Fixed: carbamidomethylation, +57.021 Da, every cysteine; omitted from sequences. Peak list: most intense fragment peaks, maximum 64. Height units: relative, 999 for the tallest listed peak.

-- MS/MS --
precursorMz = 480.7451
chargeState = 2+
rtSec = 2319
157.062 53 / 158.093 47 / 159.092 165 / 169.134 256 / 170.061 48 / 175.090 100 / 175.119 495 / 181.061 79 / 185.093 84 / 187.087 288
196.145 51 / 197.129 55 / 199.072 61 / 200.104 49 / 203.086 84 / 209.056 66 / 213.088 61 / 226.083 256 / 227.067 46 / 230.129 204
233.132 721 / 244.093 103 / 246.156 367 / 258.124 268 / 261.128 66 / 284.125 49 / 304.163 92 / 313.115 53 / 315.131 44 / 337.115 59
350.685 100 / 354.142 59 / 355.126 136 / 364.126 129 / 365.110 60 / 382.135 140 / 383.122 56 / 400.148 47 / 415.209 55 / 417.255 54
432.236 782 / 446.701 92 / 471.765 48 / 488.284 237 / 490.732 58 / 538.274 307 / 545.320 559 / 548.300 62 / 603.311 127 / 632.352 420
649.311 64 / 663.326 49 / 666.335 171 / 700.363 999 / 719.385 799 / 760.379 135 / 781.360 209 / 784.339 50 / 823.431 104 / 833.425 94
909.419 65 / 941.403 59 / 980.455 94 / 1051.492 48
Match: M[Oxidation]LPDAIER (confident, 99%)
Calculated mass: 959.4746 Da
Mass error: +1.1 ppm
Matched intensity: 28%
Backbone bonds with an ion: 5 of 7
Protein match: Protoporphyrinogen oxidase (Ppx1, Q9T0P9)
Protein positions: 309-316
Organism: Chlamydomonas reinhardtii
Precursor neutral mass: 959.476 Da
Order taken from the database: M1-L2, A5-I6
What each peak is: y1 175.119, y2 304.163, y4 488.284, y5 603.311, y6 700.363, y6(2+) 350.685, b2 261.128, y1-NH3 158.093, b2-CH4SO 197.129, a2 233.132, internal-PDA 284.125
Apparently also in the isolation window: AWMAAQDQPHER (3+, m/z 480.55): b2 258.124, y4 538.274, y5 666.335, y6 781.360, y7 909.419, y8 980.455, y9 1051.492

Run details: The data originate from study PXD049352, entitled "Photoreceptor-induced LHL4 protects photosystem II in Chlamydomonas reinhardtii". The sample was obtained from Chlamydomonas reinhardtii. Proteins were subjected to digestion with trypsin. The data come from Orbitrap Exploris 480.